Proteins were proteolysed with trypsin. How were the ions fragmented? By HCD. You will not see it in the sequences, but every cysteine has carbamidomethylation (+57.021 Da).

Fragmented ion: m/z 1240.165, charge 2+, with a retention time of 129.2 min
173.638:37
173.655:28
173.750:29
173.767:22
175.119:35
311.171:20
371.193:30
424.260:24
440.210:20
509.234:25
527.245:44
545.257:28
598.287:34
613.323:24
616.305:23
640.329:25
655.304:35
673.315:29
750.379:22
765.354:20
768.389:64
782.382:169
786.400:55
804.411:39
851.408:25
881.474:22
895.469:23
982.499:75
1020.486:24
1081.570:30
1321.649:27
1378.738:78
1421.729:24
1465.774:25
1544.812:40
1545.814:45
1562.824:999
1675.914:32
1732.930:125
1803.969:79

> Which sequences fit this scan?
LSSTSSLAGIPSPSLVSLPSFFER - 99%

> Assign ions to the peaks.
- 175.12: y1+
- 782.38: y6+
- 895.47: y7+
- 982.50: y8+
- 1081.57: y9+
- 1378.74: y12+
- 1465.77: y13+
- 1562.82: y14+
- 1675.91: y15+
- 1732.93: y16+
- 1803.97: y17+
- 804.41: b9+
- 765.35: y6-NH3+
- 1544.81: y14-H2O+
- 371.19: b4-H2O+
- 545.26: b6-H2O+
- 786.40: b9-H2O+
- 1545.81: y14-H2O+ isotope

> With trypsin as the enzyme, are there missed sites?
No, none.

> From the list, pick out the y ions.
y1, y6, y7, y8, y9, y12, y13, y14, y15, y16 and y17.

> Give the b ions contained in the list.
b9.